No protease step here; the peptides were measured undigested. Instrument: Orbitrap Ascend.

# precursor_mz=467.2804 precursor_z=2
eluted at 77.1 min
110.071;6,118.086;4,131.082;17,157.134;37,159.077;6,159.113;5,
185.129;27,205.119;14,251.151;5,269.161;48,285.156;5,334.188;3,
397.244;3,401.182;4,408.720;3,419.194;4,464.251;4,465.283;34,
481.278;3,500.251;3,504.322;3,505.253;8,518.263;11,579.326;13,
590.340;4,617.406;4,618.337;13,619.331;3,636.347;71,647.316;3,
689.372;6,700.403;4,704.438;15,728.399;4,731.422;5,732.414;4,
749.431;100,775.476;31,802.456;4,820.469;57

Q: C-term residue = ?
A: It is leucine or isoleucine (L/I).

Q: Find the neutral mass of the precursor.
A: 932.546 Da, from (m/z − 1.00728) × 2.

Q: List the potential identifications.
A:
1. IAIGNPVHL [0.99]

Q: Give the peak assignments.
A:
110.071 → immonium H
157.134 → a2
185.129 → b2
251.151 → y2-H2O
269.161 → y2
285.156 → internal IGN
334.188 → internal PVH
465.283 → y4
579.326 → y5
636.347 → y6
749.431 → y7
802.456 → b8
820.469 → y8